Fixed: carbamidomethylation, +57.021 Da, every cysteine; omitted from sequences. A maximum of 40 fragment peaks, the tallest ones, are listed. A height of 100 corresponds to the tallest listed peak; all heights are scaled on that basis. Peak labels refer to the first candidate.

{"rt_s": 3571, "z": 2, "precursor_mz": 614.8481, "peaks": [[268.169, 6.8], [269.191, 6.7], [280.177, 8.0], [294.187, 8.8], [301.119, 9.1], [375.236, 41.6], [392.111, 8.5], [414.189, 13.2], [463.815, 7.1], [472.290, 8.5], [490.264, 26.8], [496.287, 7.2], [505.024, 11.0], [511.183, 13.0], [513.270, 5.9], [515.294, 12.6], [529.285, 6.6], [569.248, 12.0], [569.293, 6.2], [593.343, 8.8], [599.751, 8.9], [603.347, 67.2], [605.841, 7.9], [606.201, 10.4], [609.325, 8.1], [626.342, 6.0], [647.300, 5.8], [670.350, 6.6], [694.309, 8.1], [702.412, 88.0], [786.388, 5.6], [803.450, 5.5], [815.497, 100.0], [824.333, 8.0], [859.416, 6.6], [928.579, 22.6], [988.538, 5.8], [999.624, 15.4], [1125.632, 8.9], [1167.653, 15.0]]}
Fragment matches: y3 +SLR at 375.236 | y4 +N(deam) at 490.264 | y5 +L at 603.347 | y6 +V at 702.412 | y7 +L at 815.497 | y8 +L at 928.579 | y9 +A at 999.624 | b3 +DNA at 301.119 | b6 +LLV at 626.342 | b6-NH3 at 609.325 | p-H2O 2+ at 605.841
Ranking:
1. DNALLVLN(deam)SLR: 99%
PTMs: deamidation on N8 | Chemical formula: C53H93N15O18 | Theoretical neutral mass: 1227.6823 Da | Protein: Pentatricopeptide repeat-containing protein At5g46580, chloroplastic (At5g46580, Q9LS25) | Residues: 154-164 | Protein's organism: Arabidopsis thaliana | Residues whose order the peaks leave open: D1-N2, S9-R11

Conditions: organism=Arabidopsis thaliana. The study tests whether a human PCNA nanobody-based chromobody can track the two Arabidopsis PCNA isoforms, and whether AtPCNA1 and AtPCNA2 form a complex. Flower buds from plants expressing PCNA1-TagRFP and from wild-type Col-0 controls were cross-linked and immunoprecipitated with RFP-Trap beads, and the co-purified proteins were identified by mass spectrometry. Digestion enzyme: trypsin. Instrument | timsTOF Pro 2.